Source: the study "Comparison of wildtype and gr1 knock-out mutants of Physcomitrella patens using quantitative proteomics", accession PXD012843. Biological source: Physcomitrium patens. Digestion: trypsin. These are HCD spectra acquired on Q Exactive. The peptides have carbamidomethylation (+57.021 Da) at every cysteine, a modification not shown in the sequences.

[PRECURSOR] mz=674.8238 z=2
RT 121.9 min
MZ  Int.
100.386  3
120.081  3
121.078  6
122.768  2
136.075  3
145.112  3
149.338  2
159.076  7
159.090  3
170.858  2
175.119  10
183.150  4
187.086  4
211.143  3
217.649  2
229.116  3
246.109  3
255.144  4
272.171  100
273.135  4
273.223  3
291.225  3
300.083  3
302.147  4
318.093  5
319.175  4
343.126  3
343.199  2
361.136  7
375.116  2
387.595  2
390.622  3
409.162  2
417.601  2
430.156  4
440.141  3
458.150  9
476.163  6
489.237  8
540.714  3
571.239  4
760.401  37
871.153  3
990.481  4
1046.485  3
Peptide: TGSDDLPLYDPR (99%)
Modifications: none; Mass error: +1.8 ppm; Matched intensity: 73%; Bond coverage: 7 of 11; From protein: Purple acid phosphatase (LOC112275952, A0A7I4FFY1); Taxon: Physcomitrium patens; Order taken from the database: T1-G2, P7-D10
Explained peaks:
  175.119 y1
  272.171 y2
  760.401 y6
  159.076 b2
  246.109 b3
  361.136 b4
  476.163 b5
  255.144 y2-17
  343.126 b4-18
  458.150 b5-18
  571.239 b6-18
  183.150 int LP-28
  211.143 int LP
  229.116 int DL
  300.083 int SDD-18
  318.093 int SDD
  375.116 int GSDD
  489.237 int PLYD
  136.075 imm Y